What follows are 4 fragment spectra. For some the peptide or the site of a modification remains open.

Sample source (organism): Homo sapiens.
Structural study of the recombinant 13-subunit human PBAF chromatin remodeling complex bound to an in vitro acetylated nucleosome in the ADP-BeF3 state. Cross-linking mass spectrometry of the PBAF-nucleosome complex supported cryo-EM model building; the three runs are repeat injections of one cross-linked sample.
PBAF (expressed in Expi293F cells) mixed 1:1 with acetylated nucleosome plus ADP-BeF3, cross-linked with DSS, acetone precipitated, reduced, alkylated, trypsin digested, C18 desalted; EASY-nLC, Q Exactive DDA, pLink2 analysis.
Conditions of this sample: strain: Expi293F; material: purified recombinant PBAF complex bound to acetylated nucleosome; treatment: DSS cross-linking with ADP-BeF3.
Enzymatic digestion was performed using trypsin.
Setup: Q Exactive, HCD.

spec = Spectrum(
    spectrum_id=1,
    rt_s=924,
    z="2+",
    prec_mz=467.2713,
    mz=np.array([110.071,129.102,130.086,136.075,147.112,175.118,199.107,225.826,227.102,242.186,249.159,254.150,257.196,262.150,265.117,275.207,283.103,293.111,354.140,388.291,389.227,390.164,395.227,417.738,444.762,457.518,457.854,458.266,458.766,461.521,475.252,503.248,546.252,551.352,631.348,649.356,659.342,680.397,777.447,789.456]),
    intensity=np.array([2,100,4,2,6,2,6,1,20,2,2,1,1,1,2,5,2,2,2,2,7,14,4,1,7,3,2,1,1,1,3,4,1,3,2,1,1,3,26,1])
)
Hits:
* (cam)-VPEYIKK | very likely, 90%
Calculated monoisotopic mass: 932.5331 Da
Protein: PHD finger protein 10 (PHF10, Q8WUB8)
Precursor neutral mass: 932.528 Da
Order not fixed by the main ion series: none
Peak assignments: 129.10 a1, 777.45 y6, 227.10 int. PE, 390.16 int. PEY, 389.23 y6^2, 147.11 y1, 199.11 int. PE-28, 275.21 y2, 130.09 y1-17, 503.25 int. PEYI, 551.35 y4, 680.40 y5, 136.08 immonium Y, 242.19 int. IK, 265.12 int. EY-28, 293.11 int. EY, 388.29 y3, 257.20 y2-18, 458.77 parent-18^2 M+1, 659.34 b5, 458.27 parent-18^2, 546.25 b4, 254.15 b2

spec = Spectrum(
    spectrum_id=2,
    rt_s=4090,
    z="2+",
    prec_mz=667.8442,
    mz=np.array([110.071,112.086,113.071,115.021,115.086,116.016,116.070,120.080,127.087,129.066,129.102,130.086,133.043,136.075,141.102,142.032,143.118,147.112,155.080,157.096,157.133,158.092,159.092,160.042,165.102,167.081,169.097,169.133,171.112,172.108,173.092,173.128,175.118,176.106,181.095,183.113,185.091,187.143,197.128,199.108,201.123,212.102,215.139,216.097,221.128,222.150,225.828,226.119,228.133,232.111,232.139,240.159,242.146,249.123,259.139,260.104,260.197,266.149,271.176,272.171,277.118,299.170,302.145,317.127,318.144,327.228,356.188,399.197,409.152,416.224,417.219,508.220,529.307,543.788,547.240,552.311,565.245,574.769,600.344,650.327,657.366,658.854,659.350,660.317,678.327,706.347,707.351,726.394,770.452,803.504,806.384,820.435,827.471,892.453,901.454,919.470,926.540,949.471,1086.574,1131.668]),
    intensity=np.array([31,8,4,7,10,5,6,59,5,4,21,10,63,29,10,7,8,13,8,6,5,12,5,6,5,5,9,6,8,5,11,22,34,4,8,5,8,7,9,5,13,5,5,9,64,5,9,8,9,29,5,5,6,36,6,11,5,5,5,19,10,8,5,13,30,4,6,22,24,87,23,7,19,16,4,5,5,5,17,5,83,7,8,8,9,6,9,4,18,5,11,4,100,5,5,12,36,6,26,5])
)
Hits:
* TFC(cam)VGLGAIPSGR | near certain, 99%
Calculated monoisotopic mass: 1333.6813 Da
Protein: PHD finger protein 10 (PHF10, Q8WUB8)
Precursor neutral mass: 1333.674 Da
Order not fixed by the main ion series: T1-F2, P10-S11
Peak assignments: 827.47 y9, 416.22 y4, 657.37 y7, 221.13 a2, 133.04 immonium C(cam), 120.08 immonium F, 249.12 b2, 926.54 y10, 175.12 y1, 232.11 int. C(cam)V-28, 1086.57 y11, 409.15 b3, 399.20 y4-17, 129.10 int. VG-28, 529.31 y5, 770.45 y8, 600.34 y6, 543.79 y11^2, 317.13 int. C(cam)VG, 158.09 y1-17, 919.47 b9, 260.10 int. C(cam)V, 806.38 b8, 228.13 int. GLG, 678.33 b6, 660.32 b6-18, 299.17 int. GLGA, 171.11 int. GL, 112.09 immonium R-17, 185.09 int. PS, 143.12 int. GL-28, 508.22 b4, 157.10 int. VG, 901.45 b9-18, 650.33 a6, 302.15 y3-17, 565.25 b5, 232.14 y2, 167.08 int. PS-18, 129.07 int. GA

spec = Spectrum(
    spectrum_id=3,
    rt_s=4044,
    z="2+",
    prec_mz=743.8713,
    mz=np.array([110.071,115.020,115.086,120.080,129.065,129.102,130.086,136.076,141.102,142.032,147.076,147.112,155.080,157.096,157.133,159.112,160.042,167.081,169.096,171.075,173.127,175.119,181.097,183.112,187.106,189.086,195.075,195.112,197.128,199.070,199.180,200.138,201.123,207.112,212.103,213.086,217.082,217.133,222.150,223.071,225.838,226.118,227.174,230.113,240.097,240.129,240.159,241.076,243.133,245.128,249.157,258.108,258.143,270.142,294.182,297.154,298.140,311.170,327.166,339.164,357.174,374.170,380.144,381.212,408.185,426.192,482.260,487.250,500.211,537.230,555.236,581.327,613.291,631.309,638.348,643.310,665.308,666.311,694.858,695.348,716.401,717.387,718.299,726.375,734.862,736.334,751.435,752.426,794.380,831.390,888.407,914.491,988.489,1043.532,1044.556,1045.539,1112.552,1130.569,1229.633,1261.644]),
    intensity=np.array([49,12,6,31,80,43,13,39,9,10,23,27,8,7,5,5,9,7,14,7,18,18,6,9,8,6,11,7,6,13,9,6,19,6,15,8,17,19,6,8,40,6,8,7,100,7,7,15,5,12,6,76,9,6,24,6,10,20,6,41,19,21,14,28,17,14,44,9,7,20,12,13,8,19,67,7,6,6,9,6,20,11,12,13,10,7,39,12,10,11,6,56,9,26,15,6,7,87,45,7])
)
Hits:
* EQVSEYLGVTSFK | near certain, 99%
Calculated monoisotopic mass: 1485.7351 Da
Protein: PHD finger protein 10 (PHF10, Q8WUB8)
Precursor neutral mass: 1485.728 Da
Order not fixed by the main ion series: E1-Q2
Peak assignments: 240.10 b2-18, 1130.57 y10, 258.11 b2, 638.35 y6, 914.49 y8, 1229.63 y11, 482.26 y4, 129.10 y1-18, 339.16 b3-18, 751.44 y7, 136.08 immonium Y, 120.08 immonium F, 381.21 y3, 147.11 y1, 1043.53 y9, 294.18 y2, 201.12 int. VT, 357.17 b3, 173.13 int. VT-28, 217.08 int. SE, 426.19 b4-18, 169.10 int. VS-18, 380.14 int. SEY, 130.09 y1-17, 199.07 int. SE-18, 581.33 y5, 555.24 b5-18, 718.30 b6-18, 831.39 b7-18, 734.86 parent-18^2, 183.11 int. VT-18, 258.14 int. GVT, 187.11 int. VS, 1112.55 y10-18, 157.10 int. GV, 230.11 a2, 171.08 int. TS-18, 888.41 b8-18, 189.09 int. TS, 159.11 int. VS-28

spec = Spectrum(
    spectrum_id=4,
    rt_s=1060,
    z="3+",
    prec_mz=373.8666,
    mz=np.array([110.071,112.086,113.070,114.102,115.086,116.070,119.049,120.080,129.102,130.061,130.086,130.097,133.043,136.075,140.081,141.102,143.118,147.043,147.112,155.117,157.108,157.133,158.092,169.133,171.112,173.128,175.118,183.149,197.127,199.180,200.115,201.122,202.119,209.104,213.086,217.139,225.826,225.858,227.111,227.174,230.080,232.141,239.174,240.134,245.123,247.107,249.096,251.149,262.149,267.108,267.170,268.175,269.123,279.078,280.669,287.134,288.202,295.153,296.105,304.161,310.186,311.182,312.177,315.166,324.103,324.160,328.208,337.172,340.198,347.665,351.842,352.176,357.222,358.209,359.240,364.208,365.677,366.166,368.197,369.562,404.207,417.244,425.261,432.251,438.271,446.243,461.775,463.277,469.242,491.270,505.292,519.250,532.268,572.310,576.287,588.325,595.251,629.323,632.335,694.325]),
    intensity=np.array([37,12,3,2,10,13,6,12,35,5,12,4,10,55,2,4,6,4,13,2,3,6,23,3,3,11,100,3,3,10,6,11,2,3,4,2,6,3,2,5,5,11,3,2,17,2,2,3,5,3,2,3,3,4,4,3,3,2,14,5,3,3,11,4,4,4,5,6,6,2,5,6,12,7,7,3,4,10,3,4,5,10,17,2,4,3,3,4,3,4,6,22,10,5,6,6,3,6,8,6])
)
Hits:
* (carb)-RKYPDLER | toss-up, 45%
* RK(carb)YPDLER | toss-up, 40%
Positional isomers that this scan does not fully resolve.
Protein: PHD finger protein 10 (PHF10, Q8WUB8)
Precursor neutral mass: 1118.578 Da
Peak assignments for the first candidate: 175.12 y1, 136.08 immonium Y, 158.09 y1-17, 112.09 immonium R-17, 532.27 y4, 417.24 y3, 352.18 b5^2, 588.33 b4, 629.32 y5, 200.12 b1, 328.21 b2, 304.16 y2, 315.17 y5^2, 491.27 b3, 463.28 a3, 157.11 y1-18, 287.13 y2-17, 311.18 b2-17, 368.20 parent-17^3